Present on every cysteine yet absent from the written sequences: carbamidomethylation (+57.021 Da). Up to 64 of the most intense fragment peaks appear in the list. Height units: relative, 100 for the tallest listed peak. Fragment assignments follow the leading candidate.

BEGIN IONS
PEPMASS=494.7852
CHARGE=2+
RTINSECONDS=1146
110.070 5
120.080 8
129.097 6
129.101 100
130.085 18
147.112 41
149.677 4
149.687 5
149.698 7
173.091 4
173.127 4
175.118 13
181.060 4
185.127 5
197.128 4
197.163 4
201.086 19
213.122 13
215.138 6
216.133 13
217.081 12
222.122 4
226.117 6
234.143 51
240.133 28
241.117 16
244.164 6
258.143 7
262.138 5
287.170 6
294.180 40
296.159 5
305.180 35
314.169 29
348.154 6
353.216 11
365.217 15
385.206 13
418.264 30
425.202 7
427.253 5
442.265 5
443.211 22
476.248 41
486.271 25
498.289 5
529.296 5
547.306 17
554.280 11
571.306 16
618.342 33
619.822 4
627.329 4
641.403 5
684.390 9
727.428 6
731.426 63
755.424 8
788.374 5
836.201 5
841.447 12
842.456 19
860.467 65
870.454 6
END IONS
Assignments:
129.101	y(1)-H2O+
130.085	y(1)-NH3+
147.112	y(1)+
173.091	internal-AE-CO
185.127	internal-IA
201.086	internal-AE
213.122	b(4)-NH3++
216.133	y(2)-H2O+
234.143	y(2)+
240.133	b(2)-H2O+
241.117	b(2)-NH3+
258.143	b(2)+
287.170	y(3)-H2O+
296.159	internal-EIA-H2O
305.180	y(3)+
314.169	internal-EIA
353.216	b(3)-H2O+
385.206	internal-AEIA
418.264	y(4)+
427.253	internal-IAEI
442.265	b(4)+
443.211	internal-EIAE
486.271	precursor-NH3++
529.296	y(5)-H2O+
547.306	y(5)+
554.280	b(5)-NH3+
571.306	b(5)+
618.342	y(6)+
684.390	b(6)+
727.428	a(7)+
731.426	y(7)+
755.424	b(7)+
842.456	b(8)+
860.467	y(8)+
Possible identities:
1. KEIAEIASK	almost certain, 99%
Mass error: -4.3 ppm
Bonds covered: 8 of 8
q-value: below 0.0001
Stretches of unproven order: none

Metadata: enzyme=trypsin. The peptide ions were fragmented by HCD; the mass spectrometer was Orbitrap Fusion Lumos.